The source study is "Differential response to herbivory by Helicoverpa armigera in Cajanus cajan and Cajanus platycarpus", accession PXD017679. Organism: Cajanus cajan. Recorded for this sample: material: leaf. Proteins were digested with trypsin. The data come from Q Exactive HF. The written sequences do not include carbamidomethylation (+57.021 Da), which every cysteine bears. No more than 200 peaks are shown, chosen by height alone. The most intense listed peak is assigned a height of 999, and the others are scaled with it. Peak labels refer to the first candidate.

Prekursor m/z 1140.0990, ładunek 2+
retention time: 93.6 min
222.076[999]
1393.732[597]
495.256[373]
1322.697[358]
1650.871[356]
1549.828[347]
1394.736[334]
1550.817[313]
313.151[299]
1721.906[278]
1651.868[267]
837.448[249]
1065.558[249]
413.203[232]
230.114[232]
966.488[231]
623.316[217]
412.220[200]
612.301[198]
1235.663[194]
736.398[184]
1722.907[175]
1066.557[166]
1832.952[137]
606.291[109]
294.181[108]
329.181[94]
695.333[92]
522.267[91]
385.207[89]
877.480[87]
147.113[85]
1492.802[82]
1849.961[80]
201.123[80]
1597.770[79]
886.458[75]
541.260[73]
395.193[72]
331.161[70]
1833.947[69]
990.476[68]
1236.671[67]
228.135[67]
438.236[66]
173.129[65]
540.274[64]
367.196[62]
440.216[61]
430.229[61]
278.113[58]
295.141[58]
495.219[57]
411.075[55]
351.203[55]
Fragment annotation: y1 at 147.113, internal TV-CO at 173.129, internal TV at 201.123, internal VQ at 228.135, b2 at 230.114, y2 at 294.181, b3-H2O at 313.151, internal TVQ at 329.181, b3 at 331.161, y3 at 351.203, b4-H2O at 412.220, b4-NH3 at 413.203, b4 at 430.229, y4 at 438.236, y5 at 495.256, b5-H2O at 540.274, b5-NH3 at 541.260, y6-NH3 at 606.291, b6-NH3 at 612.301, y6 at 623.316, y7 at 736.398, y8 at 837.448, b9 at 886.458, y9 at 966.488, y10 at 1065.558, y10 13C at 1066.557, y12 at 1235.663, y12 13C at 1236.671, y13 at 1322.697, y14 at 1393.732, y14 13C at 1394.736, y15 at 1492.802, y16 at 1549.828, y17 at 1650.871, y17 13C at 1651.868, y18 at 1721.906, y18 13C at 1722.907, y19-NH3 at 1832.952, y19-NH3 13C at 1833.947, y19 at 1849.961
Peptide call: QTTVQATGVASGLVETIQGSGFK
Estimated probability: 99%
Molecular formula: C98H163N27O35
Calculated monoisotopic mass: 2278.1805 Da
Precursor mass error: +1.3 ppm
Explained intensity: 76%
Bond coverage: 20 of 22
Protein match: Uncharacterized protein (KK1_044480, A0A151QW77)
Position in protein: 132-154
Organism: Cajanus cajan
Observed mass: 2278.183 Da